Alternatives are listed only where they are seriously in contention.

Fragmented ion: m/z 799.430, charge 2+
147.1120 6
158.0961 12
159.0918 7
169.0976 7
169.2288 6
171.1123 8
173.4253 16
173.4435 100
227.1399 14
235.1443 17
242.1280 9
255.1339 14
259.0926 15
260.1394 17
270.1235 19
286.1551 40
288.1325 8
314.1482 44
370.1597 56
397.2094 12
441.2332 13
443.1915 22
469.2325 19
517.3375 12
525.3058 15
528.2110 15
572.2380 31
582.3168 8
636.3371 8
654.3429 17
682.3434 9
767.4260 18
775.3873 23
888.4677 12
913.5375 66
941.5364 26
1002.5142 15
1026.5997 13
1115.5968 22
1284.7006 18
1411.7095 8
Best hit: (+26.02)-TWEEIPALDKELK [moderate, 70%]
Observed mass: 1596.845 Da
Fragment assignments:
y(1): 147.1120
imm(W): 159.0918
a(2): 286.1551
b(2): 314.1482
int PALD: 397.2094
b(3): 443.1915
y(4): 517.3375
int PALDK: 525.3058
b(4): 572.2380
int PALDKE: 654.3429
y(8): 913.5375
y(9): 1026.5997
y(11): 1284.7006

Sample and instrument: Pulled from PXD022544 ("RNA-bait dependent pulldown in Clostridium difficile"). Species: Clostridioides difficile 630. Sample conditions: strain: 630; material: cell lysate; extract: RNA-bait pull-down eluate (streptavidin beads). Digestion was done with trypsin. Instrument and fragmentation method: Orbitrap Fusion, HCD.